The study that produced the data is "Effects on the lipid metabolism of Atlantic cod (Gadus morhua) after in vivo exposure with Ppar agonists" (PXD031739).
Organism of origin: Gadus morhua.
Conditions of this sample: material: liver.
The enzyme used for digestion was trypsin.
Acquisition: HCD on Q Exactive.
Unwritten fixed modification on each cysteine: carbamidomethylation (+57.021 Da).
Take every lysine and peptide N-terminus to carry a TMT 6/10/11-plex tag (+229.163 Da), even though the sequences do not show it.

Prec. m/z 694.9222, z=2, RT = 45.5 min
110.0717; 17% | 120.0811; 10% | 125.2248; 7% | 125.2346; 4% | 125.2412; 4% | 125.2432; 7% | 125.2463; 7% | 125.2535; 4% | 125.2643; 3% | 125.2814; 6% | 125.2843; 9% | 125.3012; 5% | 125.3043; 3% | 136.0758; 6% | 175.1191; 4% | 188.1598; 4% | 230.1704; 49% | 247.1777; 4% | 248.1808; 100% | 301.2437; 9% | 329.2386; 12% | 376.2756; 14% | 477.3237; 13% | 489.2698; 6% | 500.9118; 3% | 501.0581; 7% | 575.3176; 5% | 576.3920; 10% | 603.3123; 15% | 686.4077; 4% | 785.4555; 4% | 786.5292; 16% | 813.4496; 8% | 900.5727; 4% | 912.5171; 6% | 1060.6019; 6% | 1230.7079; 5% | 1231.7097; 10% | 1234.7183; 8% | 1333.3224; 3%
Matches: {"VCNPIVTK": "high, 99%"}
Cleavages seen: 6 of 7
Source protein: Heat shock protein 8 (LOC115546994, A0A8C5BBM7)
Taxon: Gadus morhua
Precursor neutral mass: 1387.830 Da
Order taken from the database: P4-I5
Labelled peaks:
110.0717; 17% <?> | 120.0811; 10% <?> | 125.2248; 7% <?> | 125.2346; 4% <?> | 125.2412; 4% <?> | 125.2432; 7% <?> | 125.2463; 7% <?> | 125.2535; 4% <?> | 125.2643; 3% <?> | 125.2814; 6% <?> | 125.2843; 9% <?> | 125.3012; 5% <?> | 125.3043; 3% <?> | 136.0758; 6% <?> | 175.1191; 4% <?> | 188.1598; 4% <?> | 230.1704; 49% <cleaved tag> | 247.1777; 4% <?> | 248.1808; 100% <?> | 301.2437; 9% <a1+> | 329.2386; 12% <b1+> | 376.2756; 14% <y1+> | 477.3237; 13% <y2+> | 489.2698; 6% <b2+> | 500.9118; 3% <?> | 501.0581; 7% <?> | 575.3176; 5% <a3+> | 576.3920; 10% <y3+> | 603.3123; 15% <b3+> | 686.4077; 4% <p-NH3++> | 785.4555; 4% <a5+> | 786.5292; 16% <y5+> | 813.4496; 8% <b5+> | 900.5727; 4% <y6+> | 912.5171; 6% <b6+> | 1060.6019; 6% <y7+> | 1230.7079; 5% <?> | 1231.7097; 10% <?> | 1234.7183; 8% <?> | 1333.3224; 3% <?>